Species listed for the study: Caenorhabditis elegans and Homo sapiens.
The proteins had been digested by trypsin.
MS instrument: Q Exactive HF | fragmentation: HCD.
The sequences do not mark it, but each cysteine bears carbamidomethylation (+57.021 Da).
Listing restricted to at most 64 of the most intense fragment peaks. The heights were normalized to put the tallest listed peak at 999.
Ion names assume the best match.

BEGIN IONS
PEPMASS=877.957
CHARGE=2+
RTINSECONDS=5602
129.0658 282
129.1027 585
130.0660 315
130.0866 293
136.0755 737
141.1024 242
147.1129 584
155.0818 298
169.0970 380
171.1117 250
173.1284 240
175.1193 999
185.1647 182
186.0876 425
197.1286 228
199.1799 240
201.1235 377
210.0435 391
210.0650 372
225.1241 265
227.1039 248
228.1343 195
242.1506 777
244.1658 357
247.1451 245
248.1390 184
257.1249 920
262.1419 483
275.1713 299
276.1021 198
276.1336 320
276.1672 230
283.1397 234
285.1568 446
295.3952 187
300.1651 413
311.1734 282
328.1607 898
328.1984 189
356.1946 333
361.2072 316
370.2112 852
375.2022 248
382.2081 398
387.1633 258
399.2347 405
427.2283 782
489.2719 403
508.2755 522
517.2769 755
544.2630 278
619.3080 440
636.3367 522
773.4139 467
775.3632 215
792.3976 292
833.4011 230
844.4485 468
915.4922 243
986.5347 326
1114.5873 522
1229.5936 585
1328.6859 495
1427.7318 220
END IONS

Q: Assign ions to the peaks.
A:
- 147.1129: y1 +K
- 275.1713: y3 +GA
- 489.2719: y5 +VD
- 773.4139: y9
- 844.4485: y10 +A
- 915.4922: y11 +A
- 986.5347: y12 +A
- 1114.5873: y14 +GA
- 1229.5936: y15 +D
- 1328.6859: y16 +V
- 1427.7318: y17 +V
- 257.1249: b4
- 328.1607: b5 +A
- 427.2283: b6 +V
- 129.1027: y1-H2O
- 130.0866: y1-NH3
- 201.1235: y2-NH3
- 300.1651: a5
- 399.2347: a6
- 186.0876: internal AGG
- 228.1343: internal GAV
- 285.1568: internal GGAV

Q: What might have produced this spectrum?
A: AAGGAVVDGAAAAGGAVVDGAK, 99%

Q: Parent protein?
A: Dauer Up-Regulated (dur-1, H9G2U2, Caenorhabditis elegans), residues 768 to 789.

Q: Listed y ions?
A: y1, y3, y5, y9, y10, y11, y12, y14, y15, y16 and y17.

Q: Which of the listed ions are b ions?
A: b4, b5 and b6.